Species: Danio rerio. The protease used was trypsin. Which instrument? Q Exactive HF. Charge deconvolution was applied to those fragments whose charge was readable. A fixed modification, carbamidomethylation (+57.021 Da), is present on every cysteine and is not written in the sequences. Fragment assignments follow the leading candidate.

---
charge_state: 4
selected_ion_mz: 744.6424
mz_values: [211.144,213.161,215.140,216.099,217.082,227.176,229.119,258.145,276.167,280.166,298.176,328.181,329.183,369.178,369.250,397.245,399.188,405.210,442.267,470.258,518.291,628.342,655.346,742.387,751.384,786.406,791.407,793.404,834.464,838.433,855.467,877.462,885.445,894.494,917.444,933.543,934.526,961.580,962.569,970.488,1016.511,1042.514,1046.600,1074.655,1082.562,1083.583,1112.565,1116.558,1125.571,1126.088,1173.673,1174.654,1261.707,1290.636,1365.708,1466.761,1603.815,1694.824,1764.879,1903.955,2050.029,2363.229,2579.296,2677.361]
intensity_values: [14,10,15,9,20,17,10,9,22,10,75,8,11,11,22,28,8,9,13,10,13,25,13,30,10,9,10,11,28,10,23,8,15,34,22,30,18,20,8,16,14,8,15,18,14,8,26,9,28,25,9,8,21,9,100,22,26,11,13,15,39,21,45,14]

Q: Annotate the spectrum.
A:
276.167 y2
405.210 y3
518.291 y4
655.346 y5
328.181 y5++
742.387 y6
855.467 y7
970.488 y8
1112.565 y10
1365.708 y13
1466.761 y14
1603.815 y15
2050.029 y19
1125.571 y21++
2363.229 y22
2579.296 y24
298.176 b3
397.245 b4
838.433 y7-NH3
793.404 y15-H2O++
1016.511 y19-H2O++
1116.558 y21-H2O++
280.166 b3-H2O
369.250 a4
211.144 internal-PL
213.161 internal-LV
217.082 internal-SE
229.119 internal-DI

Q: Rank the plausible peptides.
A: SPLVSELSLFDIAHTPGVAADLSHIETR - firm, 99%

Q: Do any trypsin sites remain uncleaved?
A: No, none.

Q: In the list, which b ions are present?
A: b3 and b4.

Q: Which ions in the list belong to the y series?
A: y2, y3, y4, y5, y6, y7, y8, y10, y13, y14, y15, y19, y21, y22 and y24.

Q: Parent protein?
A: Malate dehydrogenase (mdh2, Q7T334), residues 46 to 73.